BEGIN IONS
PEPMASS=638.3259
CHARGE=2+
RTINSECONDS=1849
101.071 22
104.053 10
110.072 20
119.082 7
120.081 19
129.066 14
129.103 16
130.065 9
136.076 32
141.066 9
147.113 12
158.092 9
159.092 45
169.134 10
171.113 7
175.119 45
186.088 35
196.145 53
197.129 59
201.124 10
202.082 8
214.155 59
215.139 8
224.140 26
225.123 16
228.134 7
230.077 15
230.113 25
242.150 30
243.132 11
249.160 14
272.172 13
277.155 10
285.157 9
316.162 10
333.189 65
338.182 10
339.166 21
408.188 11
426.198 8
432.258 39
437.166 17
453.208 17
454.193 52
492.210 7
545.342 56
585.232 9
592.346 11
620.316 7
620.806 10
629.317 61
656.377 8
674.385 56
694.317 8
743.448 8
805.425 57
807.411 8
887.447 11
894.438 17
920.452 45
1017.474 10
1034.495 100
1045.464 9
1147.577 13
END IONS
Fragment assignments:
175.119  y1 +R
333.189  y3 +GT
432.258  y4 +V
545.342  y5 +L
674.385  y6 +E
805.425  y7 +M
920.452  y8 +D
1034.495  y9 +N
1147.577  y10 +L
242.150  b2 +QL
158.092  y1-NH3
316.162  y3-NH3
656.377  y6-H2O
1017.474  y9-NH3
224.140  b2-H2O
225.123  b2-NH3
338.182  b3-H2O
339.166  b3-NH3
453.208  b4-H2O
454.193  b4-NH3
585.232  b5-NH3
101.071  a1
214.155  a2
629.317  parent-H2O++
202.082  int(ND-CO)
228.134  int(LN)
230.077  int(ND)
104.053  imm. M
Candidates:
  QLNDMELVGTR - very strong
Mods: none | Monoisotopic mass: 1274.6289 Da | Share of listed intensity explained: 60% | Bond coverage: 9 of 10 | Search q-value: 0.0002 | Order not fixed by the main ion series: G9-T10

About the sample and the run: The peptides come from proteins digested with trypsin. The instrument in this experiment was Q Exactive.